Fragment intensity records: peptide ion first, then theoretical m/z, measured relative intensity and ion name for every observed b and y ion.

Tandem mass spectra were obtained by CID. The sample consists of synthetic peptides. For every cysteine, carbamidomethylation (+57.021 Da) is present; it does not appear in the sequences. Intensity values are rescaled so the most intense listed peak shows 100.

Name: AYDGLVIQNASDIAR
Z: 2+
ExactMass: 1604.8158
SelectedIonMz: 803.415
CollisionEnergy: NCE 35
          m/e    norm. int.           ion
=========================================
      235.108             1            b2
      246.156             4            y2
      350.135             2            b3
      359.240             7            y3
      407.156             1            b4
      474.267            13            y4
      494.265             1          y9^2
      520.240            13            b5
      543.799             1         y10^2
      561.299            19            y5
      600.341             1         y11^2
      619.309            30            b6
      628.852             2         y12^2
      632.336            13            y6
      686.365             5         y13^2
      732.393            24            b7
      746.379            36            y7
      767.897             1         y14^2
      860.451            12            b8
      874.438            57            y8
      974.494             5            b9
      987.522           100            y9
     1045.531            10           b10
     1086.590            52           y10
     1132.563             7           b11
     1199.674             2           y11
     1247.590             7           b12
     1256.696             5           y12
     1360.674             9           b13
     1371.723             2           y13
     1431.711             9           b14

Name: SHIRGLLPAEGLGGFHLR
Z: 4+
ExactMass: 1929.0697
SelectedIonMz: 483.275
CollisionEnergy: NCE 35
          m/e    norm. int.           ion
=========================================
      142.425             1          y3^3
      165.433             1          b4^3
      175.119             2            y1
      191.448             3          y4^3
      210.455             1          y5^3
      213.135             4          y3^2
      222.134             1          b6^3
      225.098             6            b2
      229.463             1          y6^3
      267.157             1          y7^3
      276.156             1          b5^2
      286.669             2          y4^2
      288.203             5            y2
      292.180             1          b8^3
      315.180             4          y5^2
      315.859             1          b9^3
      329.179             1          y9^3
      332.698            15          b6^2
      338.182             1            b3
      343.690            11          y6^2
      352.858             2         y10^3
      377.880             2         b11^3
      385.209           100         y11^3
      389.240            48          b7^2
      400.232             5          y7^2
      415.575             2         b12^3
      422.903             4         y12^3
      425.262            11            y3
      428.743            14          y8^2
      434.582             2         b13^3
      437.767             9          b8^2
      453.589             2         b14^3
      460.598             3         y13^3
      473.285            17          b9^2
      493.264             9          y9^2
      494.283             2            b4
      502.612             1         b15^3
      528.783            15         y10^2
      531.639             4         y15^3
      537.806             5         b10^2
      548.299             2         b16^3
      551.305             2            b5
      566.317            29         b11^2
      569.334            29         y16^3
      572.330            19            y4
      577.309            94         y11^2
      585.993             2         b17^3
      615.020            17         y17^3
      622.859             3         b12^2
      629.352             9            y5
      633.851             4         y12^2
      651.370             6         b13^2
      664.389            12            b6
      679.881             7         b14^2
      686.373            25            y6
      690.393             1         y13^2
      718.904             1         y14^2
      753.415             1         b15^2
      777.473            37            b7
      799.457             2            y7
      821.944             1         b16^2
      853.497             1         y16^2
      856.479             4            y8
      874.526             1            b8
      878.486             1         b17^2
      945.563             1            b9
      985.521             2            y9
     1056.558             1           y10
     1074.605             1           b10
     1131.627             1           b11
     1244.711             1           b12

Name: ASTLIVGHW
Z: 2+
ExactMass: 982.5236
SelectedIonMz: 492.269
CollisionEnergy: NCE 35
          m/e    norm. int.           ion
=========================================
      159.076             3            b2
      205.097            17            y1
      249.627             1          y4^2
      260.124             4            b3
      306.169             2          y5^2
      342.156            16            y2
      362.711             2          y6^2
      373.208            32            b4
      390.224             2          b8^2
      399.178            97            y3
      413.235            22          y7^2
      456.751             3          y8^2
      486.292             1            b5
      498.246           100            y4
      585.361            57            b6
      611.330            93            y5
      642.382             6            b7
      724.414            19            y6
      779.441            38            b8
      825.462            15            y7
      912.494             1            y8

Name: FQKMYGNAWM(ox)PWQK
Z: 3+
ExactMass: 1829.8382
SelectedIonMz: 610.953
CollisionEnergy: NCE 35
          m/e    norm. int.           ion
=========================================
      202.618             1          b3^2
      231.129             1          y3^2
      268.138             1          b4^2
      275.171             3            y2
      276.134            11            b2
      279.655             5          y4^2
      349.670             1          b5^2
      353.173             6          y5^2
      378.181             1          b6^2
      404.229             4            b3
      435.202             4          b7^2
      446.213            37          y6^2
      470.721            17          b8^2
      481.731            11          y7^2
      535.270             4            b4
      538.753             5          y8^2
      558.303           100            y4
      563.761            15          b9^2
      567.263             7          y9^2
      637.278            26         b10^2
      648.795             4         y10^2
      685.805             2         b11^2
      698.333             5            b5
      705.339            61            y5
      714.315             2         y11^2
      755.354             4            b6
      778.363            49         y12^2
      778.844            49         b12^2
      842.874            13         b13^2
      869.397             8            b7
      891.418            50            y6
      940.435            17            b8
      962.455             7            y7
     1076.498             1            y8
     1126.514             2            b9
     1133.520             1            y9
     1273.549             1           b10
     1296.583             1           y10
     1370.602             1           b11
     1556.681             1           b12

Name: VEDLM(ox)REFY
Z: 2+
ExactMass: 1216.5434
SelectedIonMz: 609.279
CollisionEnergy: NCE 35
          m/e    norm. int.           ion
=========================================
      182.081             8            y1
      229.118            14            b2
      329.150            21            y2
      344.145            11            b3
      380.687             2          b6^2
      381.168             2          y5^2
      437.710             1          y6^2
      445.208            14          b7^2
      457.229             2            b4
      458.192             1            y3
      518.742           100          b8^2
      559.745             5          y8^2
      604.265             1            b5
      614.293             3            y4
      760.366             7            b6
      761.329            13            y5
      874.413             8            y6
      889.408            38            b7
      989.440            38            y7
     1036.477            37            b8
     1118.482             1            y8

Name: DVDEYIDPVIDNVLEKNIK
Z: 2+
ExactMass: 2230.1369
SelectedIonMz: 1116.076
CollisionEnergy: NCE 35
          m/e    norm. int.           ion
=========================================
      330.130             1            b3
      374.240             2            y3
      459.172             6            b4
      502.335             4            y4
      593.346             1         y10^2
      622.235            15            b5
      631.377             3            y5
      642.880             1         y11^2
      691.406            12         y12^2
      735.320            11            b6
      744.461             5            y6
      748.920             4         y13^2
      805.462             4         y14^2
      843.530             2            y7
      850.346            14            b7
      886.993            10         y15^2
      929.459             1         b16^2
      947.399             1            b8
      957.573            23            y8
     1009.028             4         y17^2
     1043.023             5         b18^2
     1046.468             4            b9
     1072.600            12            y9
     1159.552             3           b10
     1185.684             8           y10
     1274.579             3           b11
     1284.752             1           y11
     1381.805           100           y12
     1388.622             1           b12
     1487.690             2           b13
     1496.832            25           y13
     1600.774             1           b14
     1609.916             6           y14
     1729.817             2           b15
     1772.979             1           y15
     1971.955             1           b17

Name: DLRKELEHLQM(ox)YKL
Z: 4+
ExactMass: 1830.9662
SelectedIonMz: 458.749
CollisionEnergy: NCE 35
          m/e    norm. int.           ion
=========================================
      132.102             1            y1
      171.776             1          b4^3
      193.113             1          b3^2
      212.134             1          y3^2
      214.790             1          b5^3
      229.118             2            b2
      257.161             1          b4^2
      260.197             2            y2
      295.499             1          b7^3
      321.682             3          b5^2
      341.186             2          b8^3
      349.681             2          y5^2
      378.224             2          b6^2
      378.880             2          b9^3
      385.219             7            b3
      397.546             3          y9^3
      406.223            12          y6^2
      421.567            15         b10^3
      423.260             5            y3
      440.560             7         y10^3
      442.745           100          b7^2
      470.578             6         b11^3
      474.752             2          y7^2
      483.259             1         y11^3
      511.275            35          b8^2
      513.314             4            b4
      524.933             1         b12^3
      539.273             3          y8^2
      567.817            27          b9^2
      570.296             8            y4
      595.816             5          y9^2
      631.846             6         b10^2
      642.357             1            b5
      660.337             3         y10^2
      698.354             3            y5
      705.364            10         b11^2
      755.441             3            b6
      786.896            15         b12^2
      802.435             1         y12^2
      811.438             1            y6
      884.484             1            b7
      948.497             1            y7
     1021.543             1            b8
     1262.685             1           b10

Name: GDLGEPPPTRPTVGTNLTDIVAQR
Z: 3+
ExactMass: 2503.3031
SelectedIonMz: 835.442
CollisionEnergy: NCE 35
          m/e    norm. int.           ion
=========================================
      286.140             3            b3
      303.178             1            y2
      343.161             4            b4
      351.201             2          y6^2
      374.215             9            y3
      401.725             1          y7^2
      458.267             1          y8^2
      472.204           100            b5
      473.283            34            y4
      510.759             2         b10^2
      515.288             1          y9^2
      559.285             1         b11^2
      565.812             2         y10^2
      569.257             8            b6
      586.367            17            y5
      594.323             2         y11^2
      609.809             4         b12^2
      666.309             5            b7
      687.854             4         b14^2
      694.381             1         y13^2
      701.394            14            y6
      738.378            11         b15^2
      742.907            10         y14^2
      795.400            15         b16^2
      802.442            37            y7
      820.958            11         y15^2
      851.942            20         b17^2
      864.410             5            b9
      871.481             2         y16^2
      915.526             8            y8
      968.534            29         y18^2
     1020.511             6           b10
     1029.569             8            y9
     1130.616             4           y10
     1166.635             3         y22^2
     1187.638            11           y11
     1286.706             1           y12
     1317.680             1           b13
     1374.701             1           b14
     1387.754             1           y13
     1475.749             1           b15
     1484.807             2           y14
     1589.792             1           b16

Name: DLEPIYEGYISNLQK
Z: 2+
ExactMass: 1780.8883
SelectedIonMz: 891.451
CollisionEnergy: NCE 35
          m/e    norm. int.           ion
=========================================
      275.171             9            y2
      358.161            22            b3
      388.255            29            y3
      433.243             1          y7^2
      455.214             2            b4
      502.298             7            y4
      526.275             2          y9^2
      568.298             6            b5
      589.330            16            y5
      664.348             3         y11^2
      702.414            18            y6
      712.875            72         y12^2
      731.361            18            b6
      860.404           100            b7
      865.478            42            y7
      917.425            12            b8
      922.499            28            y8
     1051.542            21            y9
     1080.488            20            b9
     1193.573            33           b10
     1214.605            30           y10
     1280.604            38           b11
     1327.689             2           y11
     1394.647            26           b12
     1507.731            24           b13
     1553.785             3           y13
     1635.790            40           b14

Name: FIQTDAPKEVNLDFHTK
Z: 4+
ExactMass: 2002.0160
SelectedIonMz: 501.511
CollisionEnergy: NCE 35
          m/e    norm. int.           ion
=========================================
      147.113             1            y1
      178.101             1          y4^3
      193.113             1          y3^2
      216.443             1          y5^3
      248.160             8            y2
      254.138             1          y6^3
      261.160           100            b2
      266.648            28          y4^2
      292.152             1          y7^3
      324.161             6          y5^2
      325.175             5          y8^3
      368.189             3          y9^3
      380.703            19          y6^2
      385.219             8            y3
      389.218            20            b3
      437.725            15          y7^2
      443.238            11         y11^3
      451.243             1          b8^2
      487.259             9          y8^2
      490.266             9            b4
      505.260             3         y13^3
      515.764             4          b9^2
      532.288            44            y4
      551.780             8          y9^2
      565.298             7         b10^2
      585.962            16         b15^3
      605.293            24            b5
      615.828             6         y10^2
      619.644            92         b16^3
      622.320            25         b11^2
      647.315            56            y5
      664.354            36         y11^2
      676.330             8            b6
      678.862             9         b12^2
      699.872            25         y12^2
      736.375            16         b13^2
      757.386            53         y13^2
      760.399            18            y6
      773.383             3            b7
      807.910            44         y14^2
      871.939             2         y15^2
      874.442             8            y7
      901.478             1            b8
      973.510             1            y8
     1030.520             2            b9
     1102.553             1            y9
     1129.589             1           b10
     1230.648             1           y10
     1243.632             1           b11

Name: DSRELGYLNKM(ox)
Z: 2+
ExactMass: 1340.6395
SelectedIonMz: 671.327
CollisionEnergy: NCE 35
          m/e    norm. int.           ion
=========================================
      203.066             1            b2
      294.148             9            y2
      301.151             1          b5^2
      359.167             3            b3
      371.184             1          y6^2
      408.191            10            y3
      411.193             1          b7^2
      467.735             1          b8^2
      488.210             8            b4
      492.247             1          y8^2
      521.275            10            y4
      570.298             3          y9^2
      588.804             3         b10^2
      601.294            18            b5
      613.814           100         y10^2
      658.315             7            b6
      684.339             3            y5
      741.360            10            y6
      821.379            48            b7
      854.444             6            y7
      934.463            61            b8
      983.487             3            y8
     1048.506            47            b9
     1139.588             1            y9
     1176.601            26           b10

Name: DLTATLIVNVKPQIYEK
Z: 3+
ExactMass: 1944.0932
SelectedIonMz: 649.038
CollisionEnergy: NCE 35
          m/e    norm. int.           ion
=========================================
      229.118            30            b2
      276.155             1            y2
      330.166            20            b3
      389.211             4          y6^2
      401.203             6            b4
      439.219             1            y3
      453.258             7          y7^2
      502.251            11            b5
      552.303             8            y4
      559.814            30          y9^2
      584.850             7         b11^2
      609.348            29         y10^2
      615.335            26            b6
      633.377             5         b12^2
      665.890           100         y11^2
      697.406             1         b13^2
      722.432            84         y12^2
      728.419             9            b7
      753.948             3         b14^2
      777.414            23            y6
      827.487            10            b8
      835.480             1         b15^2
      900.001             1         b16^2
      905.509             1            y7
      915.540             1         y16^2
      941.530             1            b9
     1004.578             1            y8
     1040.599             6           b10
     1118.620             1            y9
     1168.694             1           b11
     1217.689             1           y10

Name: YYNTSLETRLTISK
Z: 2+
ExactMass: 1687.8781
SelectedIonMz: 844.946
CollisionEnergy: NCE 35
          m/e    norm. int.           ion
=========================================
      327.134            18            b2
      347.229            20            y3
      441.177            15            b3
      448.277            17            y4
      474.280             1          y8^2
      530.822             4          y9^2
      542.225            12            b4
      561.361            17            y5
      574.338             6         y10^2
      621.312             5         b10^2
      624.862            22         y11^2
      629.257            12            b5
      671.836            11         b11^2
      681.883            60         y12^2
      717.462            35            y6
      728.378             6         b12^2
      742.341             8            b6
      763.415            36         y13^2
      771.894             8         b13^2
      818.509           100            y7
      871.383             5            b7
      947.552            60            y8
      972.431             3            b8
     1060.636            62            y9
     1128.532            28            b9
     1147.668            62           y10
     1241.616            29           b10
     1248.716            25           y11
     1342.664            50           b11
     1362.759            30           y12
     1455.748            78           b12
     1525.822             7           y13
     1542.780            27           b13

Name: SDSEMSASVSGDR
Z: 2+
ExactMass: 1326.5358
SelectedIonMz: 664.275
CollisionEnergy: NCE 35
          m/e    norm. int.           ion
=========================================
      203.066             2            b2
      290.098             4            b3
      290.146             4            y2
      347.167            32            y3
      419.141            12            b4
      434.199           100            y4
      455.208             1          y9^2
      519.730             1         y10^2
      533.268            37            y5
      550.181            29            b5
      563.246            16         y11^2
      620.300            86            y6
      620.759            86         y12^2
      637.213            20            b6
      691.337            57            y7
      708.250            30            b7
      778.369            95            y8
      795.283            16            b8
      894.351            19            b9
      909.409            45            y9
      981.383            15           b10
     1038.404             7           b11
     1038.452             7           y10
     1125.484             7           y11
     1153.431             3           b12